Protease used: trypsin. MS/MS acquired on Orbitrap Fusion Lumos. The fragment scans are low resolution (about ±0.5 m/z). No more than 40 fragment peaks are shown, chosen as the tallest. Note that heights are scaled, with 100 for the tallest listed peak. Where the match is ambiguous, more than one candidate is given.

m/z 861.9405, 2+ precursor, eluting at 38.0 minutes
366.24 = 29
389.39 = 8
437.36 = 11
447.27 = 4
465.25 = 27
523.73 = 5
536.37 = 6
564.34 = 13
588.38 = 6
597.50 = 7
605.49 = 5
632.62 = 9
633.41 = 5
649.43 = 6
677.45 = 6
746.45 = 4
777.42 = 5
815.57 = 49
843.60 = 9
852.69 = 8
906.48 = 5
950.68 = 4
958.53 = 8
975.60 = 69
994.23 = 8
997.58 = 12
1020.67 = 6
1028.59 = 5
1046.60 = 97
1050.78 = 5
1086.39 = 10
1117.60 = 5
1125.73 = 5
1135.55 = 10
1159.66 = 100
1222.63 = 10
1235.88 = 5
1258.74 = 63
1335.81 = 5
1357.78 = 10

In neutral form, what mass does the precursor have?
The expression (m/z − 1.00728) × 2 evaluates to 1721.866 Da.

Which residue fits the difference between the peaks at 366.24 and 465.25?
The observed gap, 99.01, agrees with the residue mass of valine (V), 99.07.

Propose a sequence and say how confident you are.
SDYVVLAC(cam)PLTDLTR
Confidence in the match: 0.99

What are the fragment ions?
366.24  b3
389.39  y3
437.36  a4
447.27  b4-H2O
465.25  b4
536.37  a5
564.34  b5
588.38  y5-NH3
605.49  y5
649.43  a6
677.45  b6
815.57  y7
958.53  y8-NH3
975.60  y8
1028.59  y9-H2O
1046.60  y9
1159.66  y10
1258.74  y11
1357.78  y12

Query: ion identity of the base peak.
The peak at m/z 1159.66 comes from y10, that is, the last 10 residues (LACPLTDLTR), charge 1+.

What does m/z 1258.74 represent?
The peak at m/z 1258.74 is y11: the last 11 residues (VLACPLTDLTR), charge 1+.